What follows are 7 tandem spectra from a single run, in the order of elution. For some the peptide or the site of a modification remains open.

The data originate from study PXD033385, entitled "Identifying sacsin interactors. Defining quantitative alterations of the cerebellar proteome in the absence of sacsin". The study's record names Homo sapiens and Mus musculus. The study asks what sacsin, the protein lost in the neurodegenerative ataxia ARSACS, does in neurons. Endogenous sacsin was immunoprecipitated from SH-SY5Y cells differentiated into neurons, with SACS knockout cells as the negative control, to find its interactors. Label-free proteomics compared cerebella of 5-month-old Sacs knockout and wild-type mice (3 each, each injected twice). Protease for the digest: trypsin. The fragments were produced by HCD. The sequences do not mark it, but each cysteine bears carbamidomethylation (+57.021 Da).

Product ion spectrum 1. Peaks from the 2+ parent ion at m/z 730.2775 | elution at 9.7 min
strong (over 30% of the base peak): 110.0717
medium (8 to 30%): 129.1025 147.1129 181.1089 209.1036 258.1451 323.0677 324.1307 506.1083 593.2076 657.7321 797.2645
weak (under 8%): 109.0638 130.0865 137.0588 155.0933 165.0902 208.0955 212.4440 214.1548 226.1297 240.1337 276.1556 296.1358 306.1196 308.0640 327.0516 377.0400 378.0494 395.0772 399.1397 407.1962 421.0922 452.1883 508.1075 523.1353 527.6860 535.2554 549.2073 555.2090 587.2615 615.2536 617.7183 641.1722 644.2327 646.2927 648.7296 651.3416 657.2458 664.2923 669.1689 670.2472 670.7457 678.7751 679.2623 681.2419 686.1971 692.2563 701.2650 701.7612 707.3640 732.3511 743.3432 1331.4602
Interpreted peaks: no ion series assigned
Top hit: none found

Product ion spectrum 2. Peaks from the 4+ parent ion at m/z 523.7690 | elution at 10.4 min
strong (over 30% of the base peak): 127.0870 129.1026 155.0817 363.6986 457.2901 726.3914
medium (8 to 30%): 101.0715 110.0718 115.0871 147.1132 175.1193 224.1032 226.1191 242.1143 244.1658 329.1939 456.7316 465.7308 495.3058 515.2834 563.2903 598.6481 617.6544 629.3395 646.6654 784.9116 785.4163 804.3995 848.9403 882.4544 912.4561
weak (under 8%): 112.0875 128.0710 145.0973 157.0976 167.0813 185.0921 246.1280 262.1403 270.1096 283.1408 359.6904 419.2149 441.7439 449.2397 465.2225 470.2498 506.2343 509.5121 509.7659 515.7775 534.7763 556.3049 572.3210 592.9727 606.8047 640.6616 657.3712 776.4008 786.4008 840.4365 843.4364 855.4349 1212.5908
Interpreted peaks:
  175.1193 y1 +R
  329.1939 y3 +PG
  572.3210 y6 +VGS
  629.3395 y7 +G
  855.4349 b9
  912.4561 b10 +G
  456.7316 b10++
  419.2149 b9-H2O++
  112.0875 Imm-R-NH3
Top hit: GEKGDTGLPGPQ[Deamidated]GIPGGVGSPGR as its M+1 isotope 40%; alternatively GEKGDTGLPGPQGIPGGVGSPGR as its M+2 isotope 5%
The 1 Da shift has two readings: isotope or deamidation.

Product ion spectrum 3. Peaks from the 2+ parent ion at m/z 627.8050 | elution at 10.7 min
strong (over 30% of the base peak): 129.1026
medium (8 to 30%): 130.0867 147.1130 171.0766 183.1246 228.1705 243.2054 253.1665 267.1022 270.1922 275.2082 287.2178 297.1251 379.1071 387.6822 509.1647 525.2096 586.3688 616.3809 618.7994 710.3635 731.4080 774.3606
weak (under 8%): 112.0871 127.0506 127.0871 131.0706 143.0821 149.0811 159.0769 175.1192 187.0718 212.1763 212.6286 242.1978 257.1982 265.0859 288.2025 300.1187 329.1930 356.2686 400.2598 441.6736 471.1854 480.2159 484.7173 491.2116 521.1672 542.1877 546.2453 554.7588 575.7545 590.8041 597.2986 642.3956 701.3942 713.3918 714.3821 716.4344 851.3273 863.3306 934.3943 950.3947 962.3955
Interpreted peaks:
  147.1130 y1 +K
  275.2082 y2 +K
  270.1922 b2 +LR
  554.7588 b9++
  129.1026 y1-H2O
  130.0867 y1-NH3
  257.1982 y2-H2O
  356.2686 y3-H2O
  253.1665 b2-NH3
  863.3306 b7-H2O
  962.3955 b8-H2O
  546.2453 b9-NH3++
  242.1978 a2
  618.7994 parent-H2O++
  112.0871 Imm-R-NH3
Top hit: LRSEIDNVKK, carrying an iron(III) ion in place of three protons (+52.911 Da) at an undetermined site 40%

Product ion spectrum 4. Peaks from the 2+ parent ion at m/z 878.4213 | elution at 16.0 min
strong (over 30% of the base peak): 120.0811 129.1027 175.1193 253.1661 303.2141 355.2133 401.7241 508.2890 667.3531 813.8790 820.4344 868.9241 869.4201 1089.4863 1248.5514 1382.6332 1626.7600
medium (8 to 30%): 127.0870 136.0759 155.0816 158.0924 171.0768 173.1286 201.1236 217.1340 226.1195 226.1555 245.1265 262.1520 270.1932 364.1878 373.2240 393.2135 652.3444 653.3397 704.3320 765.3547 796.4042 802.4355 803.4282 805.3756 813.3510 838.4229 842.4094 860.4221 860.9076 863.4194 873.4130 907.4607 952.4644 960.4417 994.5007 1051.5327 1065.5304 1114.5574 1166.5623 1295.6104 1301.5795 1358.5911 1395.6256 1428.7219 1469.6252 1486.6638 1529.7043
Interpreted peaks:
  175.1193 y1 +R
  303.2141 y2 +K
  652.3444 y5 +GYE
  838.4229 y6 +W
  952.4644 y7 +N
  1051.5327 y8 +V
  1166.5623 y9 +D
  1295.6104 y10 +E
  1382.6332 y11 +S
  1529.7043 y12 +F
  765.3547 y12++
  1626.7600 y13 +P
  813.8790 y13++
  226.1555 b2 +KP
  373.2240 b3 +F
  704.3320 b6 +SED
  158.0924 y1-NH3
  805.3756 y13-NH3++
  355.2133 b3-H2O
  868.9241 parent-H2O++
  869.4201 parent-NH3++
  217.1340 internal-PF-CO
  245.1265 internal-PF
  120.0811 Imm-F
  136.0759 Imm-Y
Top hit: KPFSEDVNWGYEKR as its M+1 isotope 90%
PTMs: none; Theoretical neutral mass: 1753.8424 Da; Protein's organism: Homo sapiens

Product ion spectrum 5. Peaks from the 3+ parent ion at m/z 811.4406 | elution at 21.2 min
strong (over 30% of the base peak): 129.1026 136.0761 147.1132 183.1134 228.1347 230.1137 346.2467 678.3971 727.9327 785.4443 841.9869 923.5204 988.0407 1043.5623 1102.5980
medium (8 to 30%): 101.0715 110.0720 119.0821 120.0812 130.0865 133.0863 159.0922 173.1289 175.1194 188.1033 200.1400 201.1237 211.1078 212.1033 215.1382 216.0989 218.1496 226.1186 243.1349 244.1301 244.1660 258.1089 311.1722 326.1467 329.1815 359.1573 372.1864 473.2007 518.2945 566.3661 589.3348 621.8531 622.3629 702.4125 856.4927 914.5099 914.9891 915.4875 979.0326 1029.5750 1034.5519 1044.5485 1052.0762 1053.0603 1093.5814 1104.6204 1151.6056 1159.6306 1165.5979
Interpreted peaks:
  147.1132 y1 +K
  218.1496 y2 +A
  346.2467 y3 +K
  518.2945 y5 +GD
  589.3348 y6 +A
  702.4125 y7 +L
  1029.5750 y10 +PMV
  621.8531 y12++ +GR
  678.3971 y13++ +L
  727.9327 y14++ +V
  785.4443 y15++ +D
  841.9869 y16++ +L
  923.5204 y17++ +Y
  988.0407 y18++ +E
  1052.0762 y19++ +Q
  1102.5980 y20++ +T
  1159.6306 y21++ +N
  228.1347 b2 +IN
  329.1815 b3 +T
  129.1026 y1-H2O
  130.0865 y1-NH3
  201.1237 y2-NH3
  914.5099 y9-H2O
  915.4875 y9-NH3
  979.0326 y18-H2O++
  1043.5623 y19-NH3++
  1093.5814 y20-H2O++
  211.1078 b2-NH3
  311.1722 b3-H2O
  200.1400 a2
  188.1033 internal-NT-CO
  212.1033 internal-TQ-H2O
  216.0989 internal-NT
  230.1137 internal-TQ
  244.1301 internal-DK
  258.1089 internal-QE
  359.1573 internal-TQE
  372.1864 internal-AGDK
  473.2007 internal-NTQE
  101.0715 Imm-Q
  136.0761 Imm-Y
Top hit: INTQEYLDVLGRPMVLAGDKAK as its M+1 isotope 98%
PTMs: none; Theoretical neutral mass: 2430.2941 Da

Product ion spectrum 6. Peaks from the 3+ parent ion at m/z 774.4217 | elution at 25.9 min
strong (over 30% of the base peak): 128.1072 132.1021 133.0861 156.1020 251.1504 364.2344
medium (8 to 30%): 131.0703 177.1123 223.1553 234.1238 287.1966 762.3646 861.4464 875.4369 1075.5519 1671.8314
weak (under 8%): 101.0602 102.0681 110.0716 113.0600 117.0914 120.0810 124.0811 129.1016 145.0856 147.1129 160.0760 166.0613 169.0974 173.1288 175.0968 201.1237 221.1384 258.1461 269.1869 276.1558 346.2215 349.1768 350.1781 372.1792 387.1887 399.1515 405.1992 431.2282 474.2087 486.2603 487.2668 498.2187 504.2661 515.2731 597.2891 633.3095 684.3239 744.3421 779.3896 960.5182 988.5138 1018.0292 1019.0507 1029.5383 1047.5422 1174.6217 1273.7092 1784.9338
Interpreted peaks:
  147.1129 y1 +K
  251.1504 b2 +LH
  364.2344 b3 +L
  762.3646 b7
  861.4464 b8 +V
  431.2282 b8++
  960.5182 b9 +V
  1047.5422 b10 +S
  1273.7092 b12 +II
  129.1016 y1-H2O
  346.2215 b3-H2O
  1029.5383 b10-H2O
  515.2731 b10-H2O++
  223.1553 a2
  372.1792 internal-IEE
  387.1887 internal-EEK
  399.1515 internal-PADD
  498.2187 internal-PADDV
  597.2891 internal-PADDVV
  110.0716 Imm-H
Top hit: LHLPADDVVSIIEEVEEKRK as its M+2 isotope 85%
PTMs: none; Theoretical neutral mass: 2318.2482 Da

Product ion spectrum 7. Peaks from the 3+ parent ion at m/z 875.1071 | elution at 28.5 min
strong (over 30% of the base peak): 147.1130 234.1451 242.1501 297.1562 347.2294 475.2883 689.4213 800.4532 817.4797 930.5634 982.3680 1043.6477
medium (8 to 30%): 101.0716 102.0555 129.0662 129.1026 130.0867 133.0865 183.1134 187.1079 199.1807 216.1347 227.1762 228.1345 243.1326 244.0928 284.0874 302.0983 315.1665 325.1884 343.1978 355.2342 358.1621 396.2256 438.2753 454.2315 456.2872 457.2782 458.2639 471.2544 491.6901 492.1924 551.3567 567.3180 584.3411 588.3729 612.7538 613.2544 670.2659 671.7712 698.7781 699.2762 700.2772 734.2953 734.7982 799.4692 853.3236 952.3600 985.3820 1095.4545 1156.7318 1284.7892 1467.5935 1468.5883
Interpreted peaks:
  147.1130 y1 +K
  234.1451 y2 +S
  347.2294 y3 +L
  475.2883 y4 +Q
  588.3729 y5 +L
  689.4213 y6 +T
  817.4797 y7 +Q
  930.5634 y8 +L
  1043.6477 y9 +L
  1156.7318 y10 +L
  1284.7892 y12 +GA
  129.0662 b2 +GA
  228.1345 b3 +V
  315.1665 b4 +S
  853.3236 b9
  982.3680 b10 +E
  1095.4545 b11 +L
  1467.5935 b15
  129.1026 y1-H2O
  130.0867 y1-NH3
  216.1347 y2-H2O
  457.2782 y4-H2O
  458.2639 y4-NH3
  799.4692 y7-H2O
  800.4532 y7-NH3
  297.1562 b4-H2O
  396.2256 b5-H2O
  101.0716 a2
  187.1079 internal-VS
  199.1807 internal-LL-CO
  227.1762 internal-LL
  242.1501 internal-LQ
  243.1326 internal-EL
  244.0928 internal-DGA
  284.0874 internal-EDG-H2O
  302.0983 internal-EDG
  325.1884 internal-LQT-H2O
  343.1978 internal-LQT
  355.2342 internal-LLQ
  358.1621 internal-LED
  471.2544 internal-QTLQ
  102.0555 Imm-E
  1468.5883 b15 13C
Top hit: GAVSVDSLAELEDGALLLQTLQLSK with an iron(III) ion in place of three protons (+52.911 Da); the site is not settled 90%
Protein's organism: Homo sapiens